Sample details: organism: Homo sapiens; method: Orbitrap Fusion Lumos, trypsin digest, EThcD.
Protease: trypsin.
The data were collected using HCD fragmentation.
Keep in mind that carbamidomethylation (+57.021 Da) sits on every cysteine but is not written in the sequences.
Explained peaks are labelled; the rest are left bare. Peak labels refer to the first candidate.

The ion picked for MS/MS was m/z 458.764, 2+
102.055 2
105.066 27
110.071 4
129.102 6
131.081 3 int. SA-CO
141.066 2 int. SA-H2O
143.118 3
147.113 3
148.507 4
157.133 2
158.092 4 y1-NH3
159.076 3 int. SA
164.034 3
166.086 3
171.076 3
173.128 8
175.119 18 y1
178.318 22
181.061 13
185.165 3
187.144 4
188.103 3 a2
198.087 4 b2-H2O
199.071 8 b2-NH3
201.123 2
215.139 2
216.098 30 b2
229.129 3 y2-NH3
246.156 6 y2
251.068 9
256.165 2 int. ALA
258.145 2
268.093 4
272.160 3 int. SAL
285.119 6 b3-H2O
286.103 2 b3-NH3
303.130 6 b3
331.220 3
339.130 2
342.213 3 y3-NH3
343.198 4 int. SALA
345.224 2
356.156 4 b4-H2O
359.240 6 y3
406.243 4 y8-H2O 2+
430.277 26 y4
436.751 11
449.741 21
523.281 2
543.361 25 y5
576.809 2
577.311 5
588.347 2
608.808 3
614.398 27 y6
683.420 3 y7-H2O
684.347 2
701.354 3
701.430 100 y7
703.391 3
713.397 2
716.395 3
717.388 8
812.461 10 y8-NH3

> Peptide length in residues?
Number of residues: 9.

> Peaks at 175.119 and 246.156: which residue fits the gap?
The step is 71.037; alanine (A) has residue mass 71.037 and matches it.

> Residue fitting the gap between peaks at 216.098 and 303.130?
The match is serine (S): gap 87.032, residue mass 87.032.

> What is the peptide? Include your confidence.
SQSALAIAR 99%

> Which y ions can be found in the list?
y1, y2, y3, y4, y5, y6 and y7.

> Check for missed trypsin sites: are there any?
No missed cleavages.